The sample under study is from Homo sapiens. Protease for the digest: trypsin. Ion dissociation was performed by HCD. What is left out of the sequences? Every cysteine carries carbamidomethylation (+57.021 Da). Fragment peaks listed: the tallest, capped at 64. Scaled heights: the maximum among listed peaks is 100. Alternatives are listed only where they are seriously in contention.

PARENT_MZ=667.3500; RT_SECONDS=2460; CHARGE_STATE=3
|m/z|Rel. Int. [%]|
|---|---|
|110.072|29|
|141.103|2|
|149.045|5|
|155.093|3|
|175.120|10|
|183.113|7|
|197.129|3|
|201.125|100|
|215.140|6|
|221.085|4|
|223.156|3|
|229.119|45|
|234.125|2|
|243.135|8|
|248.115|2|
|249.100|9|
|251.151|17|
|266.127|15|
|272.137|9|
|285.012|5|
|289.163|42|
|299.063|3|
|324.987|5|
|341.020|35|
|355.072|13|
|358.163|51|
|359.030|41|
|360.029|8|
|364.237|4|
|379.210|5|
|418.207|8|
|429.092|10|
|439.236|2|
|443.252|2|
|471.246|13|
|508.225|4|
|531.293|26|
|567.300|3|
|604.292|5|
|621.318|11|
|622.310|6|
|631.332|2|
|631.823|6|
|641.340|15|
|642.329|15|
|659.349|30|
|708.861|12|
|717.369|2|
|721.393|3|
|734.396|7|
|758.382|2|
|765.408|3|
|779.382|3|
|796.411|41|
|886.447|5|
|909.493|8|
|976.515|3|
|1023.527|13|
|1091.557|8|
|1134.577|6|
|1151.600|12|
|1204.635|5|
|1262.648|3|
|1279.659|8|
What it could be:
#1 DLEILHQQNIHQLQ[Deamidated]NR	0.98
Mods: deamidation on Q14 | Chemical formula: C85H138N28O28 | Explained intensity: 72% | Source protein: Spindle assembly abnormal protein 6 homolog (SASS6, Q6UVJ0) | Residues: 238-253 | Taxon: Homo sapiens | Precursor neutral mass: 1999.028 Da | Residues the ladder does not order: D1-L2
Annotated peaks:
  175.120 y1 +R
  289.163 y2 +N
  418.207 y3 +Q[Deamidated]
  531.293 y4 +L
  659.349 y5 +Q
  796.411 y6 +H
  909.493 y7 +I
  1023.527 y8 +N
  1151.600 y9 +Q
  1279.659 y10 +Q
  708.861 y11++ +H
  765.408 y12++ +L
  229.119 b2 +DL
  358.163 b3 +E
  471.246 b4 +I
  721.393 b6 +LH
  1091.557 b9 +QQN
  1204.635 b10 +I
  272.137 y2-NH3
  642.329 y5-NH3
  779.382 y6-NH3
  1134.577 y9-NH3
  631.823 y10-NH3++
  201.125 a2
  443.252 a4
  215.140 LE-CO internal
  223.156 LH-CO internal
  243.135 LE internal
  251.151 LH internal
  266.127 HQ internal
  364.237 ILH internal
  379.210 LHQ internal
  508.225 HQQN internal
  110.072 immonium H